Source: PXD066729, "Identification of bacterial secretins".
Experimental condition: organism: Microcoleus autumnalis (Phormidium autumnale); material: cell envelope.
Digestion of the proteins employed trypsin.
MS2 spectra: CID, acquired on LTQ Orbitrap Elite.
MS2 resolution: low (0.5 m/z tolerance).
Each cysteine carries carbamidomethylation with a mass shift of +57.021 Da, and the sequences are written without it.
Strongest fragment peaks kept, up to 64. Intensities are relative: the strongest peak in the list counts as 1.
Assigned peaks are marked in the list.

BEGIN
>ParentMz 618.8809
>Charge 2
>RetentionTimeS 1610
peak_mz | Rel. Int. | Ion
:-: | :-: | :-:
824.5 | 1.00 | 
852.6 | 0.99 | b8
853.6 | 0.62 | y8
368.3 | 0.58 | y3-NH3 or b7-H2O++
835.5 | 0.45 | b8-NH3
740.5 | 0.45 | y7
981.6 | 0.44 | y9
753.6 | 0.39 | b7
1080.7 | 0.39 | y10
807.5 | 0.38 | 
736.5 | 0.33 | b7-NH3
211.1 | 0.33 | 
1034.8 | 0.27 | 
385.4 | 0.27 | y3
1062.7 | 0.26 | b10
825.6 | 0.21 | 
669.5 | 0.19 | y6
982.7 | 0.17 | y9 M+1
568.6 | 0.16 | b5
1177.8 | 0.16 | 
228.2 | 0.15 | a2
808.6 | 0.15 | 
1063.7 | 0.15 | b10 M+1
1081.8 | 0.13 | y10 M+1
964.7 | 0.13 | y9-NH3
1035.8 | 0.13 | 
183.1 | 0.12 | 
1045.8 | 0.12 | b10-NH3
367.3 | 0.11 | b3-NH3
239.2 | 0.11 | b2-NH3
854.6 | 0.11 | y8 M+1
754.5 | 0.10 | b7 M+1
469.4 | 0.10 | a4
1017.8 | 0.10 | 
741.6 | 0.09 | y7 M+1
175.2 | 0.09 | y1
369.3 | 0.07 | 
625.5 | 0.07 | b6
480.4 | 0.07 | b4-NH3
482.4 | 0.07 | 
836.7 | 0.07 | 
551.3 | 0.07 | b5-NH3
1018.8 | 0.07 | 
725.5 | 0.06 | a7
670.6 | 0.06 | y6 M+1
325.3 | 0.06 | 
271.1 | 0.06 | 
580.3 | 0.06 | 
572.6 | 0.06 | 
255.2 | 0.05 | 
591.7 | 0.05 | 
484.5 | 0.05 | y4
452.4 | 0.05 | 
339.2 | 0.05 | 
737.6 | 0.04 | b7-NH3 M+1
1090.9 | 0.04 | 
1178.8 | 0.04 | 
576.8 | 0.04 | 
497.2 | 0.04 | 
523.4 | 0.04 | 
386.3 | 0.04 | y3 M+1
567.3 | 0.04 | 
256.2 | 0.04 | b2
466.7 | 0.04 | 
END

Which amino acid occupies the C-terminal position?
Arginine (R).

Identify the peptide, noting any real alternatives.
#1 RVQLAGQVPLR 99%

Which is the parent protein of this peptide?
Uncharacterized protein (MXAN_5685, Q1D0K0, Myxococcus xanthus), residues 190 to 200.